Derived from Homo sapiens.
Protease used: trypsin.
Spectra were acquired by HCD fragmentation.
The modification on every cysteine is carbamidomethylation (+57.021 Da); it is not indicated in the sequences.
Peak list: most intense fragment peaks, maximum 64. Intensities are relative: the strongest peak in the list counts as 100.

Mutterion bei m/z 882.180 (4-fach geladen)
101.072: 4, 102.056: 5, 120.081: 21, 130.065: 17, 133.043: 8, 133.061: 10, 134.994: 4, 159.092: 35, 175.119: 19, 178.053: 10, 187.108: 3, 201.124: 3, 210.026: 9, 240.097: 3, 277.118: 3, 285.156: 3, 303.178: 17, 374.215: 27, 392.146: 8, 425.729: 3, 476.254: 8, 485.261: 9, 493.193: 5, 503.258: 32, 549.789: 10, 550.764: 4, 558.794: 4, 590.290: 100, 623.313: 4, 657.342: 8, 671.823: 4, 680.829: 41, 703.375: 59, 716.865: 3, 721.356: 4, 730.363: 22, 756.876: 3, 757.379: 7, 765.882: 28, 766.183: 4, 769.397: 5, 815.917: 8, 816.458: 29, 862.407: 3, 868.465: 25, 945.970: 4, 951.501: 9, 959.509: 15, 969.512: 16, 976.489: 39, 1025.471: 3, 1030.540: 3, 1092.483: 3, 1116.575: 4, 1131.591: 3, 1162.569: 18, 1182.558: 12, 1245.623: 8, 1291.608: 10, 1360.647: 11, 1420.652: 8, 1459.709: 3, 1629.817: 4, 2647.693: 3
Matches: {"RPTQQGTVTFEDVAVNFSQEEWCLLSEAQR": "confident, 99%"}
Modifications: only the fixed ones | Theoretical neutral mass: 3524.6630 Da
Fragment matches: 175.119 y1, 303.178 y2, 374.215 y3, 503.258 y4, 590.290 y5, 703.375 y6, 816.458 y7, 976.489 y8, 1162.569 y9, 1291.608 y10, 1420.652 y11, 769.397 b7, 868.465 b8, 969.512 b9, 485.261 b9++, 1116.575 b10, 558.794 b10++, 1245.623 b11, 623.313 b11++, 1360.647 b12, 680.829 b12++, 1459.709 b13, 730.363 b13++, 765.882 b14++, 1629.817 b15, 945.970 b17++, 1182.558 b21++, 1025.471 y17-NH3++, 425.729 b8-H2O++, 951.501 b9-H2O, 476.254 b9-H2O++, 549.789 b10-H2O++, 671.823 b12-H2O++, 721.356 b13-H2O++, 756.876 b14-H2O++, 201.124 int. TV, 277.118 int. FE, 285.156 int. AVN, 392.146 int. FED, 493.193 int. TFED, 101.072 imm Q, 102.056 imm E, 120.081 imm F, 133.043 imm C(cam), 159.092 imm W